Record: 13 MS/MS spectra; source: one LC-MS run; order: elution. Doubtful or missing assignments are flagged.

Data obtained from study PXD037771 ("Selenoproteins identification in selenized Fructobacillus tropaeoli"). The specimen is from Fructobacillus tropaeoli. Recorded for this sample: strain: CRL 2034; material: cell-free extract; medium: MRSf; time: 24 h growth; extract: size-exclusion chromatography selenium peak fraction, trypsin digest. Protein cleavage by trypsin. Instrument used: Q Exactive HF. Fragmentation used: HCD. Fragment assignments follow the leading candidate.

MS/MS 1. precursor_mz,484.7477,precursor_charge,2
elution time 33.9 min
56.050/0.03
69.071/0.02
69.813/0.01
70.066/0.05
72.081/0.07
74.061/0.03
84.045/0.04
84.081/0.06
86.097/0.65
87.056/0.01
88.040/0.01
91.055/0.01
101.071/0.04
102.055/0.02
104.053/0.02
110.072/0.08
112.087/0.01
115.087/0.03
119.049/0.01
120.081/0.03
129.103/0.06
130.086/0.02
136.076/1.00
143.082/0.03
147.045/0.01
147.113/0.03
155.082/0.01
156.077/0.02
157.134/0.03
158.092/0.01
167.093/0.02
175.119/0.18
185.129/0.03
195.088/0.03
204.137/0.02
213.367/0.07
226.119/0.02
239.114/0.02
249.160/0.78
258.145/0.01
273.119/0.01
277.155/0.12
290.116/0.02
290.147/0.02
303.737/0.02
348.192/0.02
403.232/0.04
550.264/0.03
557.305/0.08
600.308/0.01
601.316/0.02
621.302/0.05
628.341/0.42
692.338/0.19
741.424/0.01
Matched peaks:
imm(L/I)	86.097
imm(D)	88.040
imm(M)	104.053
imm(R-NH3)	112.087
internal AA-CO	115.087
imm(Y)	136.076
internal AA	143.082
internal IA-CO	157.134
y1-NH3	158.092
y1	175.119
internal IA	185.129
a2	249.160
y2-NH3	273.119
b2	277.155
internal AAM[Oxidation]	290.116
y2	290.147
b3	348.192
y3	403.232
y4	550.264
y5-CH4SO	557.305
y5	621.302
y6-CH4SO	628.341
y6	692.338
y7-CH4SO	741.424
Sequence: YIAAM[Oxidation]IDR (99%)
Error: +1.2 ppm
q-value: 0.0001

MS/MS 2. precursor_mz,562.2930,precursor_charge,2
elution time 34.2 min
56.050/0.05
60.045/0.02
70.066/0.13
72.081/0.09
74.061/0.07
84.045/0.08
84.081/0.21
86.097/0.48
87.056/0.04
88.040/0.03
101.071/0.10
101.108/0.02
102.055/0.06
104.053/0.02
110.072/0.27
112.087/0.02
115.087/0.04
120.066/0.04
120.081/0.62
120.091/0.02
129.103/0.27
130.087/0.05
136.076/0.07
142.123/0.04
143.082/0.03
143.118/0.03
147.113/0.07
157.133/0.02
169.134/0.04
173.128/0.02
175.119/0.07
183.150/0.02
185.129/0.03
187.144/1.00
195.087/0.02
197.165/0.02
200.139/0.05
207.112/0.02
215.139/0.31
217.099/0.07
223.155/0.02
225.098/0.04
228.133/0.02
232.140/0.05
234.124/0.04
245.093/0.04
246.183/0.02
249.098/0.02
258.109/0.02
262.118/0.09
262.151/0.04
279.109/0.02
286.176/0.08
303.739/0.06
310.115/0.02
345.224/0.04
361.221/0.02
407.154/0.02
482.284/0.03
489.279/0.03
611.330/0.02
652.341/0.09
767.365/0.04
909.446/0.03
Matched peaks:
imm(S)	60.045
imm(V)	72.081
a1	74.061
imm(Q-NH3)	84.045
imm(L/I)	86.097
imm(D)	88.040
imm(Q)	101.071
imm(R-NH3)	112.087
internal AA-CO	115.087
imm(Y)	136.076
internal AA	143.082
internal LA-CO	157.133
y1	175.119
internal LA	185.129
a2	187.144
internal QV-CO	200.139
b2	215.139
internal QV	228.133
internal AAD	258.109
y2	262.151
b3	286.176
y3	361.221
internal DYQ	407.154
y4	489.279
y5	652.341
y6	767.365
y8	909.446
Sequence: TLAADYQVSR (99%)
Error: +4.0 ppm
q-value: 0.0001

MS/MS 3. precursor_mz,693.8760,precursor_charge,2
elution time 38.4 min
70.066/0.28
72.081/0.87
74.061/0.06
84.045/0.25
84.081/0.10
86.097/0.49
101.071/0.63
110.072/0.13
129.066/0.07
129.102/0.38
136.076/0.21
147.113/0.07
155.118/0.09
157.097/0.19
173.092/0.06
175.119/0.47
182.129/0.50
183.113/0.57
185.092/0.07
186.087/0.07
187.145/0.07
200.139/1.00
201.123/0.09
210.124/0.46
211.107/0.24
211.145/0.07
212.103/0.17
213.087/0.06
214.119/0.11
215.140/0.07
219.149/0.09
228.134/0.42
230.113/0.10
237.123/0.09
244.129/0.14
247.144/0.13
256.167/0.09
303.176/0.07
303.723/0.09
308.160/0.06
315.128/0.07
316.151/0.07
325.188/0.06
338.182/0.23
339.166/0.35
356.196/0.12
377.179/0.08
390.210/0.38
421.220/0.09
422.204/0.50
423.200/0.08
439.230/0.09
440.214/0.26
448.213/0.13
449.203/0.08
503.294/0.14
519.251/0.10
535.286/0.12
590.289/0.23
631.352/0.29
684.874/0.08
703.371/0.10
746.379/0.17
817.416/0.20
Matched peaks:
imm(V)	72.081
imm(T)	74.061
imm(Q-NH3)	84.045
imm(L/I)	86.097
a1	101.071
y1	175.119
internal IS-H2O	183.113
internal TL-CO	187.145
a2	200.139
internal IS	201.123
b2-H2O	210.124
b2-NH3	211.107
internal QT-H2O	212.103
internal TL	215.140
b2	228.134
internal QT	230.113
y2	303.176
internal ADQ	315.128
b3-H2O	338.182
b3-NH3	339.166
b3	356.196
y3	390.210
b4-H2O	439.230
b4-NH3	440.214
y4	503.294
y5	631.352
y6	746.379
y7	817.416
Sequence: QVQTLADQISQR (90%)
Error: +8.0 ppm
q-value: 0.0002

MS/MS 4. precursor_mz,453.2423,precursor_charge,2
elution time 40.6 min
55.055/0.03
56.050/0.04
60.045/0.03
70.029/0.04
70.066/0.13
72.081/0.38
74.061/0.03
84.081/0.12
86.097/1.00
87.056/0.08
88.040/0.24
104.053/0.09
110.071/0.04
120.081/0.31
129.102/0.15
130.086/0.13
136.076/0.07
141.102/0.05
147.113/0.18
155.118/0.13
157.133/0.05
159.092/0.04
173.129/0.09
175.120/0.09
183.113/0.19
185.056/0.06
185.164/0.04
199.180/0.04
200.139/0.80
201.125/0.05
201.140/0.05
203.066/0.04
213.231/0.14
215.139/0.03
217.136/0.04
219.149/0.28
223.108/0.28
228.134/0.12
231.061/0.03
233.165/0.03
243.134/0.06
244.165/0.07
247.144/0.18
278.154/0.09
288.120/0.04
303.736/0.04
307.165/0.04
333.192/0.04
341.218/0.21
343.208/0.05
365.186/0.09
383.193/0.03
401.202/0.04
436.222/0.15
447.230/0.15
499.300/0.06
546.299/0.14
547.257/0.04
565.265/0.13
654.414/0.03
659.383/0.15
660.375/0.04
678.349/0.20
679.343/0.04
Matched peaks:
imm(S)	60.045
imm(K-NH3)	84.081
imm(L/I)	86.097
a1	87.056
imm(M)	104.053
y1-H2O	129.102
y1-NH3	130.086
y1	147.113
a2	200.139
internal LE-CO	215.139
b2	228.134
internal LE	243.134
y2	278.154
internal EAS	288.120
b3	341.218
y3	365.186
internal LEAS	401.202
y4	436.222
y5-H2O	547.257
y5	565.265
y6	678.349
Sequence: NLLEASMK (99%)
Error: +1.4 ppm
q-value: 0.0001

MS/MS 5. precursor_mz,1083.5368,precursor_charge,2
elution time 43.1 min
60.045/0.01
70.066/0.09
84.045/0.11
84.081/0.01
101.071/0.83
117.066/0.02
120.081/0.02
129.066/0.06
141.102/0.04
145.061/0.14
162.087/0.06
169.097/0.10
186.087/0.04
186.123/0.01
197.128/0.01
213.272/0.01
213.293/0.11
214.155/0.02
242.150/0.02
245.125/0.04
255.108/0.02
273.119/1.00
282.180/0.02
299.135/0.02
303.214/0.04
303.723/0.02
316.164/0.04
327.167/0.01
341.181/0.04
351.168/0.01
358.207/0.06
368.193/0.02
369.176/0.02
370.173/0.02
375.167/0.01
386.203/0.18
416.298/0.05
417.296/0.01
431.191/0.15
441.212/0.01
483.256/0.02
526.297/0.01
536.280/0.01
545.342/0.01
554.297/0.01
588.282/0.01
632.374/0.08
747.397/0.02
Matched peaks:
a1	60.045
imm(P)	70.066
imm(E-H2O)	84.045
imm(K-NH3)	84.081
imm(Q)	101.071
a2	117.066
imm(F)	120.081
internal PA-CO	141.102
b2	145.061
internal PA	169.097
internal GQ	186.087
internal QL-CO	214.155
internal QL	242.150
a3	245.125
b3-H2O	255.108
b3	273.119
internal LPA	282.180
y2	303.214
internal PAF	316.164
a4	358.207
b4-H2O	368.193
b4-NH3	369.176
b4	386.203
y3	416.298
internal PAFD	431.191
b5	483.256
a6	526.297
b6-H2O	536.280
y4	545.342
b6	554.297
y5	632.374
y6	747.397
Sequence: SGQLPAFDSTNTTVDSEIRK (99%)
Error: -0.5 ppm
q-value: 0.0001

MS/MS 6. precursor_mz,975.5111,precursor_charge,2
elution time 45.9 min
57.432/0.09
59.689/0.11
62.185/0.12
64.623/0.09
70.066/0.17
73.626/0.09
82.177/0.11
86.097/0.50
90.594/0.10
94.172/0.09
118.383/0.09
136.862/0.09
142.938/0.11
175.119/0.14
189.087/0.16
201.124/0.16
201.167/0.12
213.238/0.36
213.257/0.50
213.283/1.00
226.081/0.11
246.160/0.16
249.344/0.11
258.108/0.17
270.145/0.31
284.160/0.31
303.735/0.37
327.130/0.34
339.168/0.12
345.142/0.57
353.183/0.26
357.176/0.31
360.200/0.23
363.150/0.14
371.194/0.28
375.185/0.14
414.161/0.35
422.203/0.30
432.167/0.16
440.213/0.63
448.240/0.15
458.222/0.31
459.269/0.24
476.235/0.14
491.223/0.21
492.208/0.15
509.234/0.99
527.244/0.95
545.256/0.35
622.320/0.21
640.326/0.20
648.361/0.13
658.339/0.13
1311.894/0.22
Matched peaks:
imm(P)	70.066
imm(L/I)	86.097
y1	175.119
b2	189.087
y2	246.160
b3-H2O	258.108
b4-H2O	345.142
y3	360.200
b4	363.150
internal SSSI	375.185
a5	448.240
b5-H2O	458.222
y4	459.269
b5	476.235
b6-H2O	545.256
b7-H2O	658.339
Sequence: TSSSISIPTSQTTSIVNAR (90%)
Error: +0.6 ppm
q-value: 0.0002

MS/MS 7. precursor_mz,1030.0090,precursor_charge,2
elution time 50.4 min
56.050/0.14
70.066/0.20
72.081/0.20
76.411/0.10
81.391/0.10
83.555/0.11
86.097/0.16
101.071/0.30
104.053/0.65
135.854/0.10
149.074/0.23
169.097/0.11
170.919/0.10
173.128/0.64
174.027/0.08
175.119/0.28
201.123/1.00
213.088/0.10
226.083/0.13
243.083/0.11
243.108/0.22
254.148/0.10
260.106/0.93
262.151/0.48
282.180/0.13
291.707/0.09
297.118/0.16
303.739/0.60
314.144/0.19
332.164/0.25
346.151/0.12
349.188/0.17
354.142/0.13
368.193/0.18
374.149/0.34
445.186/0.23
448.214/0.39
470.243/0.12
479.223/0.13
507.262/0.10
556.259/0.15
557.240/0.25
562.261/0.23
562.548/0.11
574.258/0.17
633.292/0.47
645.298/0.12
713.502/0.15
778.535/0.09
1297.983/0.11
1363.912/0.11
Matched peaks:
imm(P)	70.066
imm(V)	72.081
imm(L/I)	86.097
imm(Q)	101.071
imm(M)	104.053
internal PA	169.097
a2	173.128
y1	175.119
b2	201.123
internal QN	243.108
internal MQ	260.106
y2	262.151
internal PAL	282.180
internal QNA	314.144
b3	332.164
internal MQN	374.149
internal MQNA	445.186
y4	448.214
internal PALMG	470.243
b5-H2O	556.259
b5-NH3	557.240
y5	562.261
b5	574.258
y6	633.292
b6	645.298
Sequence: TVMQNAGPALMGVGVANGESR (90%)
Error: +2.3 ppm
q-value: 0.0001

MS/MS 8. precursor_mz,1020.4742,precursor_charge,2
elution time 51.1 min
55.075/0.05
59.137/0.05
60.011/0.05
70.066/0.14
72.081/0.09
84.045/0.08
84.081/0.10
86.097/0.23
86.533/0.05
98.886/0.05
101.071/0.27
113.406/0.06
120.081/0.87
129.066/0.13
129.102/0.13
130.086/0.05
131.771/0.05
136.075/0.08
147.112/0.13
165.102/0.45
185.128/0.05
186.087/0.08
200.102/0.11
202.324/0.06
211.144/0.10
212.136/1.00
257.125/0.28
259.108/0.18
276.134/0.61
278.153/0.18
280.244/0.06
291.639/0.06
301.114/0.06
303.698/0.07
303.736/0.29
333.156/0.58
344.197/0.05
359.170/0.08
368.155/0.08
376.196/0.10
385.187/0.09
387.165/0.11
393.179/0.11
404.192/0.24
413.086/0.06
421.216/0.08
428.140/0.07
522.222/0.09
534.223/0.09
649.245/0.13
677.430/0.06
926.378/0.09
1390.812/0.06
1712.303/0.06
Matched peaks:
imm(P)	70.066
imm(E-H2O)	84.045
imm(K-NH3)	84.081
imm(L/I)	86.097
imm(Q)	101.071
imm(F)	120.081
internal GA	129.066
y1-H2O	129.102
y1-NH3	130.086
imm(Y)	136.075
y1	147.112
internal QG	186.087
internal AQ	200.102
internal PL	211.144
internal QGA	257.125
b2-NH3	259.108
b2	276.134
y2	278.153
internal QGD	301.114
b3	333.156
a4	376.196
b4-NH3	387.165
y3	393.179
b4	404.192
y4	522.222
internal PGSYED	649.245
Sequence: FQGAQGDSPLLPGSYEDMK (90%)
Error: +1.6 ppm
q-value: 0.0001

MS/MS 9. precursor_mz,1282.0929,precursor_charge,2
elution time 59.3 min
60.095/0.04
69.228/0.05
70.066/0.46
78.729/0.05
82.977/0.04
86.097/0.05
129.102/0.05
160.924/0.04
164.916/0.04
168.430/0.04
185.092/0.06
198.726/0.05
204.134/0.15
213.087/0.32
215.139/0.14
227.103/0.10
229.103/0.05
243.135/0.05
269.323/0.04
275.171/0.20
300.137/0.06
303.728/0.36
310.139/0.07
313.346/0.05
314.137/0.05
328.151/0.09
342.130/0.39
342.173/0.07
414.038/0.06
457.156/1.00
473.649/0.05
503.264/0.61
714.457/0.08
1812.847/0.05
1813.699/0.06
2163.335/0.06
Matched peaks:
imm(P)	70.066
imm(L/I)	86.097
y1-H2O	129.102
y2	204.134
a2	215.139
b2	243.135
y3	275.171
internal PMA	300.137
internal PET-H2O	310.139
internal PET	328.151
internal PDE	342.130
internal PDED	457.156
y5	503.264
Sequence: ELPDEDPETYTIVGSVEADPMAGK (60%); or anything else (40%)

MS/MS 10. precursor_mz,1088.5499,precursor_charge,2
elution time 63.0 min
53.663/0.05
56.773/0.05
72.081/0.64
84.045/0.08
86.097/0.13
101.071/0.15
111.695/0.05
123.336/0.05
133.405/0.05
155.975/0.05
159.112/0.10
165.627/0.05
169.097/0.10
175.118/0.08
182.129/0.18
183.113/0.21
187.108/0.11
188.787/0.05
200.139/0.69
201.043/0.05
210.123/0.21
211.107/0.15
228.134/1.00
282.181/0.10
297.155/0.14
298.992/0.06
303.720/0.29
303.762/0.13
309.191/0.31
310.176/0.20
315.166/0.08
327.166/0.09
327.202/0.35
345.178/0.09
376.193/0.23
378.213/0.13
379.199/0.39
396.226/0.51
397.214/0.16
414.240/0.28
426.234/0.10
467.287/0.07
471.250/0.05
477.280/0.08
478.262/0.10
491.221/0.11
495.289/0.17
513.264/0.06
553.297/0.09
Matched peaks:
imm(V)	72.081
imm(E-H2O)	84.045
imm(L/I)	86.097
a1	101.071
internal VS-CO	159.112
internal VS-H2O	169.097
y1	175.118
internal VS	187.108
a2	200.139
b2-H2O	210.123
b2-NH3	211.107
b2	228.134
b3-H2O	309.191
b3-NH3	310.176
b3	327.202
internal SVGT	345.178
y3	376.193
b4-H2O	396.226
y4	491.221
b5-H2O	495.289
b6-NH3	553.297
Sequence: QVVSVGTSVIPFLENDDSNR (90%)
Error: +2.1 ppm
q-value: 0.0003

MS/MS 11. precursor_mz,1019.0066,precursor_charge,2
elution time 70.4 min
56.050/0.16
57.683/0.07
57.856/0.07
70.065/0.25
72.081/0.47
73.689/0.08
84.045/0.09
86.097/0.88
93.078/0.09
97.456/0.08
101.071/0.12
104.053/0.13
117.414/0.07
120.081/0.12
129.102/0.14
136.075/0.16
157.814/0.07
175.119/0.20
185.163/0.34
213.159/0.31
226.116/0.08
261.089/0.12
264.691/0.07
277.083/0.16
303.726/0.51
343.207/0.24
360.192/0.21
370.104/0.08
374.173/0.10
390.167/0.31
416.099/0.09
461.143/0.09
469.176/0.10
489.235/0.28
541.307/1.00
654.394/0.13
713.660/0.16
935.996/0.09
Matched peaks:
imm(P)	70.065
imm(V)	72.081
imm(E-H2O)	84.045
imm(L/I)	86.097
imm(M)	104.053
imm(Y)	136.075
y1	175.119
a2	185.163
b2	213.159
internal M[Oxidation]E	277.083
y3	343.207
b3	360.192
internal ELM	374.173
internal IM[Oxidation]E	390.167
b4	489.235
y5	541.307
y6	654.394
Sequence: VIM[Oxidation]ELMDAVDSYIPTPAR (90%)
Error: +1.4 ppm
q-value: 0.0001

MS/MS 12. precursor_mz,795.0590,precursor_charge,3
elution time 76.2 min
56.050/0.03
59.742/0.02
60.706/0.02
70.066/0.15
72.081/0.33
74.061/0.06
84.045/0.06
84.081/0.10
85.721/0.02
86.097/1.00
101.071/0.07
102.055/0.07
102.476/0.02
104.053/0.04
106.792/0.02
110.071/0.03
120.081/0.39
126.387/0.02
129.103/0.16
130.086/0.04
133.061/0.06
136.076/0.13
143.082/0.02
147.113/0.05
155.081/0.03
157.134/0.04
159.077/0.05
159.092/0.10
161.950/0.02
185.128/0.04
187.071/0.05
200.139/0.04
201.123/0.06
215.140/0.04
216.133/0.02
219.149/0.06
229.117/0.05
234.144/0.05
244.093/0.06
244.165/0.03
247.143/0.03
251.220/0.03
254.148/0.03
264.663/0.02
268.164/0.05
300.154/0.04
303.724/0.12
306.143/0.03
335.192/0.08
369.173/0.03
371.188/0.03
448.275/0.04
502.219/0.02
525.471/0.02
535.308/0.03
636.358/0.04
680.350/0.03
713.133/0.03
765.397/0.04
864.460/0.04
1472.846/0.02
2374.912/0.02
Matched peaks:
imm(V)	72.081
y1^2	74.061
imm(E-H2O)	84.045
imm(K-NH3)	84.081
imm(L/I)	86.097
imm(Q)	101.071
imm(E)	102.055
imm(F)	120.081
y1-H2O	129.103
y1-NH3	130.086
y1	147.113
internal AL-CO	157.134
internal SA	159.077
y3-H2O^2	159.092
internal AL	185.128
internal DA	187.071
internal LS	201.123
internal LT	215.140
y2-H2O	216.133
internal FV-CO	219.149
internal DL	229.117
y2	234.144
b2	244.093
internal FV	247.143
internal LDA	300.154
internal SAF	306.143
y3	335.192
y4	448.275
y5	535.308
y6	636.358
y7	765.397
y8	864.460
Sequence: DQKEWDLDALSAFVETSLTSK (90%)
Error: -1.6 ppm
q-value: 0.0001

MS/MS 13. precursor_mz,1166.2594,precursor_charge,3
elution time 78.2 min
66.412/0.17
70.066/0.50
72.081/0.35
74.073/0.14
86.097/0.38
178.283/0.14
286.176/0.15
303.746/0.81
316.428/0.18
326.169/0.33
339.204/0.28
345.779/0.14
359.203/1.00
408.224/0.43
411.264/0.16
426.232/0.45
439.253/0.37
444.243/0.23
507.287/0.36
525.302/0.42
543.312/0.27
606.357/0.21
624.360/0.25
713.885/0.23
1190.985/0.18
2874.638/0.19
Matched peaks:
imm(P)	70.066
imm(V)	72.081
imm(L/I)	86.097
internal VSV	286.176
internal VPE	326.169
y3	359.203
b5-H2O	426.232
internal PIDI	439.253
b5	444.243
b6-H2O	525.302
b6	543.312
b7-H2O	624.360
Sequence: GTVSVVVPEEDMPYLPDGTPIDILLSPM[Oxidation]GVPSR (35%); or GTVSVVVPEEDM[Oxidation]PYLPDGTPIDILLSPMGVPSR (25%); or anything else (40%)